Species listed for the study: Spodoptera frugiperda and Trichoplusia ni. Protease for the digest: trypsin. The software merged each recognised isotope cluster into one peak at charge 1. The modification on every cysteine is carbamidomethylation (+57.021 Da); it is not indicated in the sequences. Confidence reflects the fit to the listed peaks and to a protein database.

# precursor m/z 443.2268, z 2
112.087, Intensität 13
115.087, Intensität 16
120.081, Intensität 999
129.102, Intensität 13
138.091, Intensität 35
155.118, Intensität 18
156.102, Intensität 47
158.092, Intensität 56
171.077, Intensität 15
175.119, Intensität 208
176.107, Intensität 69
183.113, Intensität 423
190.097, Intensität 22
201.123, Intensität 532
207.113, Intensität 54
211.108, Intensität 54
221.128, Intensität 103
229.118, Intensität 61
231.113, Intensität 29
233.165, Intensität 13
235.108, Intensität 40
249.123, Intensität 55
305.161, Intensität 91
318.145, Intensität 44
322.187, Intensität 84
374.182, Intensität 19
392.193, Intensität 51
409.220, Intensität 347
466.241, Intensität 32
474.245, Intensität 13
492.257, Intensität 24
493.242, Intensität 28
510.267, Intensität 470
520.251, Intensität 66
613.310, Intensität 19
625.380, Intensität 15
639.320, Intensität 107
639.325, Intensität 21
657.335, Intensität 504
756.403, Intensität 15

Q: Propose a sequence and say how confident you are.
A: EVFTSFR
Confidence in the match: 0.99
Lower-ranked matches: none

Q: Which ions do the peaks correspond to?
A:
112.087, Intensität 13 [immonium R-NH3]
115.087, Intensität 16 [?]
120.081, Intensität 999 [immonium F]
129.102, Intensität 13 [?]
138.091, Intensität 35 [?]
155.118, Intensität 18 [?]
156.102, Intensität 47 [?]
158.092, Intensität 56 [y1-NH3]
171.077, Intensität 15 [?]
175.119, Intensität 208 [y1]
176.107, Intensität 69 [?]
183.113, Intensität 423 [?]
190.097, Intensität 22 [?]
201.123, Intensität 532 [a2]
207.113, Intensität 54 [internal SF-CO]
211.108, Intensität 54 [b2-H2O]
221.128, Intensität 103 [internal FT-CO]
229.118, Intensität 61 [b2]
231.113, Intensität 29 [internal FT-H2O]
233.165, Intensität 13 [?]
235.108, Intensität 40 [internal SF]
249.123, Intensität 55 [internal FT]
305.161, Intensität 91 [y2-NH3]
318.145, Intensität 44 [?]
322.187, Intensität 84 [y2]
374.182, Intensität 19 [?]
392.193, Intensität 51 [y3-NH3]
409.220, Intensität 347 [y3]
466.241, Intensität 32 [?]
474.245, Intensität 13 [?]
492.257, Intensität 24 [y4-H2O]
493.242, Intensität 28 [y4-NH3]
510.267, Intensität 470 [y4]
520.251, Intensität 66 [?]
613.310, Intensität 19 [?]
625.380, Intensität 15 [?]
639.320, Intensität 107 [?]
639.325, Intensität 21 [y5-H2O]
657.335, Intensität 504 [y5]
756.403, Intensität 15 [y6]

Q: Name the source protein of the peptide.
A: Sepiapterin reductase (LOC118271674, A0A2H1WVE9, Spodoptera frugiperda), residues 226 to 232.

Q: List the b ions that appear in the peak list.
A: b2.